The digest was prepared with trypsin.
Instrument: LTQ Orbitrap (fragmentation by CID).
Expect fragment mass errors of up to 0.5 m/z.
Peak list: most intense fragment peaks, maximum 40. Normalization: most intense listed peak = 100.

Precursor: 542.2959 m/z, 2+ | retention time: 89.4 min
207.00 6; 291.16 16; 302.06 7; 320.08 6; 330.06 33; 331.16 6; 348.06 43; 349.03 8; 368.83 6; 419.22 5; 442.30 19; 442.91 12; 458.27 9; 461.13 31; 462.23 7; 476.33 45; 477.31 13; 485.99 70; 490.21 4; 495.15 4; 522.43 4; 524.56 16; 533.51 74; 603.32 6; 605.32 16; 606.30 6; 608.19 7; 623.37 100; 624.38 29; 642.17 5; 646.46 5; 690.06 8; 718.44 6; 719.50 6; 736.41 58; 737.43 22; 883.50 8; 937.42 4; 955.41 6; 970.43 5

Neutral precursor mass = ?
1082.577 Da. Working: subtract the proton mass 1.00728 from the m/z, then multiply by 2.

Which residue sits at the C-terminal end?
K, that is, lysine.

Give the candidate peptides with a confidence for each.
(ac)-ASFLFGKGSK
Estimated confidence: very strong, 99%

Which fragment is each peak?
291.16 y3; 419.22 y4; 476.33 y5; 623.37 y6; 736.41 y7; 368.83 y7 2+; 883.50 y8; 442.30 y8 2+; 970.43 y9; 485.99 y9 2+; 348.06 b3; 461.13 b4; 608.19 b5; 937.42 b9; 458.27 y5-H2O; 605.32 y6-H2O; 718.44 y7-H2O; 330.06 b3-H2O; 320.08 a3; 533.51 p-H2O 2+; 462.23 b4 M+1; 477.31 y5 M+1; 624.38 y6 M+1; 737.43 y7 M+1

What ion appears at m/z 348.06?
The peak at m/z 348.06 is assigned to b3, which represents the first 3 residues (ASF), charge 1+.

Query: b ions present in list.
b3, b4, b5 and b9.